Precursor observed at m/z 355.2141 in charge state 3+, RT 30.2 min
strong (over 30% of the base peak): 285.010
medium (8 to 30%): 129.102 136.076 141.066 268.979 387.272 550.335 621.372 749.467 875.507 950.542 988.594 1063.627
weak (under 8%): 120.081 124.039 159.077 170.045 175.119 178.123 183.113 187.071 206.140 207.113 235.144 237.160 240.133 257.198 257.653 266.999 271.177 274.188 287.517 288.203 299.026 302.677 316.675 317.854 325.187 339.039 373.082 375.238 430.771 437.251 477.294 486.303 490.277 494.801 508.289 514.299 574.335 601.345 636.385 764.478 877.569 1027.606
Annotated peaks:
mz,ion
288.203,y2
387.272,y3
550.335,y4
621.372,y5
749.467,y6
375.238,y6++
877.569,y7
187.071,b2
514.299,b5
257.653,b5++
271.177,y2-NH3
302.677,y5-NH3++
430.771,y7-NH3++
988.594,y8-H2O
494.801,y8-H2O++
159.077,a2
486.303,a5
1063.627,p
490.277,internal AYVR
136.076,imm Y
Ranking: {"GEKKAYVRL": "99%"}
Theoretical neutral mass: 1062.6186 Da | Precursor mass error: +1.8 ppm

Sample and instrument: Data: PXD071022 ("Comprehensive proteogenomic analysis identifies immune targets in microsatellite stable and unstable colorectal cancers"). Organism of origin: Homo sapiens. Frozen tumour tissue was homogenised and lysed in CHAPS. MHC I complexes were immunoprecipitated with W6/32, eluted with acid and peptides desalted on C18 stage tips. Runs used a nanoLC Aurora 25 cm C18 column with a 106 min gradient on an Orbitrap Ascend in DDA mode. The sample: material: primary tumor tissue (colon); clinical group: colorectal adenocarcinoma; extract: HLA class I peptides (W6/32 immunoprecipitation). Keep in mind that nobody digested this sample with a protease before measuring it. The instrument was Orbitrap Ascend.